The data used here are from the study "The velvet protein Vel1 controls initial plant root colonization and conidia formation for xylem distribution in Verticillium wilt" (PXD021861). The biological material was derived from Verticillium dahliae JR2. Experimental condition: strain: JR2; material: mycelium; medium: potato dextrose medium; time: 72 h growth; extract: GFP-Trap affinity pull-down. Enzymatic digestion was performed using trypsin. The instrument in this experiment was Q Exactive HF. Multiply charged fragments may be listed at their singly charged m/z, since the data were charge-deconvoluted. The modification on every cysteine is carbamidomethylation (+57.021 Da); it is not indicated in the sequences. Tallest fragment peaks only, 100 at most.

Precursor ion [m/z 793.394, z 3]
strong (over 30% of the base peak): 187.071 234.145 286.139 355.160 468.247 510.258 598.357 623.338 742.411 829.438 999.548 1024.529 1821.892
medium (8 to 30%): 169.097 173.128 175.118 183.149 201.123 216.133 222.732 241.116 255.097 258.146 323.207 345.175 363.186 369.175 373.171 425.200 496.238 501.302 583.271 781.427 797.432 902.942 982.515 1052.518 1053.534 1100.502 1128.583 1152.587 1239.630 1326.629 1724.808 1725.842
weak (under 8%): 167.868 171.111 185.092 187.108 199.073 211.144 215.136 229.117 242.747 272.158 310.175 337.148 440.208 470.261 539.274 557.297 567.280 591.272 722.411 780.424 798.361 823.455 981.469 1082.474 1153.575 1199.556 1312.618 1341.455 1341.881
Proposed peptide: DAVSIAPPTEASSQSNTVLFESK - 99%
Formula: C102H164N26O39; Monoisotopic mass: 2377.1649 Da; Source protein: BSD domain-containing protein (BJF96_g2911, A0A2J8DRT7); Position in protein: 186-208; Protein's organism: Verticillium dahliae; Measured neutral mass: 2377.160 Da
Assigned peaks: 234.15 = y2; 363.19 = y3; 510.26 = y4; 623.34 = y5; 722.41 = y6; 823.46 = y7; 1024.53 = y9; 1152.59 = y10; 1239.63 = y11; 1326.63 = y12; 1724.81 = y16; 1821.89 = y17; 187.07 = b2; 286.14 = b3; 373.17 = b4; 557.30 = b6; 1052.52 = b11; 216.13 = y2-H2O; 345.18 = y3-H2O; 902.94 = y17-NH3^2; 355.16 = b4-H2O; 468.25 = b5-H2O; 539.27 = b6-H2O; 258.15 = a3; 169.10 = int AP; 171.11 = int AV; 173.13 = int SI-CO; 187.11 = int VS; 201.12 = int SI; 272.16 = int SIA; 425.20 = int PPTE; 496.24 = int PPTEA; 583.27 = int PPTEAS